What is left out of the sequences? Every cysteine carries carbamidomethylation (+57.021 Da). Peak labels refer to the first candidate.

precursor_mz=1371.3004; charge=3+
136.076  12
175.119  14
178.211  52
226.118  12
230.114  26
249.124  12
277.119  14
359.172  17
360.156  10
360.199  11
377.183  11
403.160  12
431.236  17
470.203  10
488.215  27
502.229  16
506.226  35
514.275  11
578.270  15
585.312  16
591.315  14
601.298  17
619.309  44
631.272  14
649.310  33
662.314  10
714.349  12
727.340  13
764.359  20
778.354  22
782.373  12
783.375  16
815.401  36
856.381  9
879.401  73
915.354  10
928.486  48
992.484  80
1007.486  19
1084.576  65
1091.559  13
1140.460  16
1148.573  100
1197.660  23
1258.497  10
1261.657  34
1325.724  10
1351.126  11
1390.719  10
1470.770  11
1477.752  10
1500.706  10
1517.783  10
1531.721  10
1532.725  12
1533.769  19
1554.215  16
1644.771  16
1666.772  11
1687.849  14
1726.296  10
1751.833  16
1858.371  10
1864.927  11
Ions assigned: none
Peptide: no reliable match

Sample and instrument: The analysed material came from Borreliella burgdorferi. Recorded for this sample: run type: fraction series; strain: B31-5A4; extract: total proteome, high pH reversed-phase fractionation; fraction: fraction 8.